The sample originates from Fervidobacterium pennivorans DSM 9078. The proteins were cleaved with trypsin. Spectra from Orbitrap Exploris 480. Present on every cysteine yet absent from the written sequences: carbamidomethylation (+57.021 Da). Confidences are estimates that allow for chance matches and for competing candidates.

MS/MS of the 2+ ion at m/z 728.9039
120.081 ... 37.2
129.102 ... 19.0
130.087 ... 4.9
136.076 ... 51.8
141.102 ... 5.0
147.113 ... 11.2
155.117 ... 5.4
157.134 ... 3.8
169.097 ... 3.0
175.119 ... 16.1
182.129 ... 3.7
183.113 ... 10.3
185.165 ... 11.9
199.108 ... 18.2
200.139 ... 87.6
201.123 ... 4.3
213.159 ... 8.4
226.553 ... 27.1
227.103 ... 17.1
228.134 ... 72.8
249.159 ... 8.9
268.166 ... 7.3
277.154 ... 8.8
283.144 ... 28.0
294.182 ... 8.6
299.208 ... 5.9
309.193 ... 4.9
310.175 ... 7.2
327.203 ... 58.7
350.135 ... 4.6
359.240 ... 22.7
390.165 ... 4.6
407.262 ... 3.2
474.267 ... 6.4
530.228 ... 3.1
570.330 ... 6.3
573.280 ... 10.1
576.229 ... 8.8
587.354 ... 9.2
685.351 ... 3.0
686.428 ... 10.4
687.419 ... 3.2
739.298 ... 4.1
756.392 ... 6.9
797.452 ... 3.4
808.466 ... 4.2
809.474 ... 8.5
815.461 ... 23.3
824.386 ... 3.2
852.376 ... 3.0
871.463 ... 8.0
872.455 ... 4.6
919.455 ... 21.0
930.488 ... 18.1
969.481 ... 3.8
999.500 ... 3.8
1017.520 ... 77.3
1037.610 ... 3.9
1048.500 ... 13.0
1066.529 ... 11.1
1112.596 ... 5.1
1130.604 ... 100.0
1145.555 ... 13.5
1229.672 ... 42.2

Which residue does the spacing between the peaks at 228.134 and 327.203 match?
Delta = 99.069; match: valine (V) (residue mass 99.068).

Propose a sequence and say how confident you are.
  NLVLSDEVLDAIR (near certain, 99%)

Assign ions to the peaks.
mz,ion
1130.604,y10+
200.139,a2+
1017.520,y9+
228.134,b2+
327.203,b3+
1229.672,y11+
815.461,y7+
359.240,y3+
930.488,y8+
175.119,y1+
185.165,internal-LV-CO
183.113,internal-LS-H2O
587.354,y5+
213.159,internal-LV
310.175,b3-NH3+
474.267,y4+
570.330,y5-NH3+
299.208,a3+
1112.596,y10-H2O+
309.193,b3-H2O+
201.123,internal-LS
999.500,y9-H2O+
797.452,y7-H2O+
Probably co-isolated: YFPEYADYLFK/2 at m/z 728.34, with y1+ 147.113, y2+ 294.182, y3+ 407.262, y5+ 685.351, y6+ 756.392, y7+ 919.455, y8+ 1048.500, y9+ 1145.555